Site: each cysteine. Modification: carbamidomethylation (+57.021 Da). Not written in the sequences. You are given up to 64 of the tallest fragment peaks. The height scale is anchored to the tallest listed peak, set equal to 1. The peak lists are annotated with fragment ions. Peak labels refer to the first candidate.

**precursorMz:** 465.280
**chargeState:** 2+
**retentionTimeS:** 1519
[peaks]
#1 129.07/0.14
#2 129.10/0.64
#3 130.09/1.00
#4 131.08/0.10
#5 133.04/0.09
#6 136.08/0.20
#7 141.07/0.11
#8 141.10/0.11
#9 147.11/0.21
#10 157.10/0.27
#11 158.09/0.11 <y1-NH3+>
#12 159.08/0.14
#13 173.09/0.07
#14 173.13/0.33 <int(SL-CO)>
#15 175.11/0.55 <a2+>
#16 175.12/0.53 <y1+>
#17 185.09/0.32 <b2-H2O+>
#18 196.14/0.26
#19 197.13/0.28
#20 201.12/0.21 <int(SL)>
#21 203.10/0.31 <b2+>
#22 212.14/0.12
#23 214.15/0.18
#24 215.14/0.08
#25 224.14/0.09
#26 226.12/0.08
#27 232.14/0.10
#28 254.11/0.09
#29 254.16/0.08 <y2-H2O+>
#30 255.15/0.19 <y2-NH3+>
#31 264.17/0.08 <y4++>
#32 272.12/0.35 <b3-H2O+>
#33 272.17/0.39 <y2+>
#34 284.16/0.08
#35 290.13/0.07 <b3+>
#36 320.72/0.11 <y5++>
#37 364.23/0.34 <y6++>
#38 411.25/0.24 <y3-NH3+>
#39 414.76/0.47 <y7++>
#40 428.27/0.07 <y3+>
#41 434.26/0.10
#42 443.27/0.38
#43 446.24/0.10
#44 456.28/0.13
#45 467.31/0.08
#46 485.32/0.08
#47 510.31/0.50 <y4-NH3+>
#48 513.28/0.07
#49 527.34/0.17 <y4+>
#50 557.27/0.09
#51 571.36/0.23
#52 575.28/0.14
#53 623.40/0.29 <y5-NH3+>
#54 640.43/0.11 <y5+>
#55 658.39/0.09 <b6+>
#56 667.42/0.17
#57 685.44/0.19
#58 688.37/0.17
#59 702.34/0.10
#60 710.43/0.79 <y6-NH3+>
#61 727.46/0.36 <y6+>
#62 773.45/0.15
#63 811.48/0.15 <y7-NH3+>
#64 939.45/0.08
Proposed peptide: TTSLVRPR (99%)
Theoretical neutral mass: 928.5454 Da | Backbone bonds with an ion: 7 of 7 | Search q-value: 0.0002 | Order taken from the database: none

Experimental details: The enzyme used for digestion was trypsin. Acquired on Q Exactive.